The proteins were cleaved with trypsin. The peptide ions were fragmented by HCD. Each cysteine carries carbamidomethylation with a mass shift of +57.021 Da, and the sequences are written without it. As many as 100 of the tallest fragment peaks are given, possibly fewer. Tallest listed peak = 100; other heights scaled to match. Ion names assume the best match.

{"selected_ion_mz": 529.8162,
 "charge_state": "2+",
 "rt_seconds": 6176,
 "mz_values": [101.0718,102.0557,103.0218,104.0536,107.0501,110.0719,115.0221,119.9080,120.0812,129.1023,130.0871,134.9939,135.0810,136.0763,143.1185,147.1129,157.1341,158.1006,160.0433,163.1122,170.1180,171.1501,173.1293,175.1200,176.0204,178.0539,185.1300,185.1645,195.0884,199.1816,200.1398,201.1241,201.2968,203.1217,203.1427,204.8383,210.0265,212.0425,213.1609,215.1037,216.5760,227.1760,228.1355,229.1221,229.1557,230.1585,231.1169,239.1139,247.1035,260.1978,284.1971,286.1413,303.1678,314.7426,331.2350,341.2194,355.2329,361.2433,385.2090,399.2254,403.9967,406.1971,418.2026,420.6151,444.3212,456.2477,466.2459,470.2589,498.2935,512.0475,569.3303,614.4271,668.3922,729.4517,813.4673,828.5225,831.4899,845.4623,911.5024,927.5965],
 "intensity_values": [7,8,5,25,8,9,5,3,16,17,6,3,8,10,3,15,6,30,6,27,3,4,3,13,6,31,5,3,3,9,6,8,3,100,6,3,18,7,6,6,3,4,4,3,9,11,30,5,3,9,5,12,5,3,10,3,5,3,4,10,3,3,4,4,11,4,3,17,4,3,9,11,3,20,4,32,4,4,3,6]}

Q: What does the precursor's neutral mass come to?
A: 1057.618 Da, obtained as 2 × (m/z − 1.00728).

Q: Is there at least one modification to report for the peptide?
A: Nope.

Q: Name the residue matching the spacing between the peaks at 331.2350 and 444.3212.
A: Delta = 113.0862; match: leucine or isoleucine (L/I) (residue mass 113.0841).

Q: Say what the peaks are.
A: imm. M at 104.0536 | y1-H2O at 129.1023 | y1-NH3 at 130.0871 | y1 at 147.1129 | a2 at 203.1217 | b2 at 231.1169 | y2 at 260.1978 | internal-AVL at 284.1971 | internal-VDA at 286.1413 | y3 at 331.2350 | internal-AVLA at 355.2329 | internal-VVDA at 385.2090 | internal-DAVL at 399.2254 | y4 at 444.3212 | y6 at 614.4271 | y7 at 729.4517 | y8 at 828.5225 | y9 at 927.5965

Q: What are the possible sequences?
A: MVVDAVLAIK
Est. probability: 99%
Other contenders: none

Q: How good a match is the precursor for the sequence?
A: -2.6 ppm, based on a calculated m/z of 529.8176.

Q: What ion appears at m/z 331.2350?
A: The peak at m/z 331.2350 comes from y3, that is, the last 3 residues (AIK), charge 1+.

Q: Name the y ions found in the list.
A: y1, y2, y3, y4, y6, y7, y8 and y9.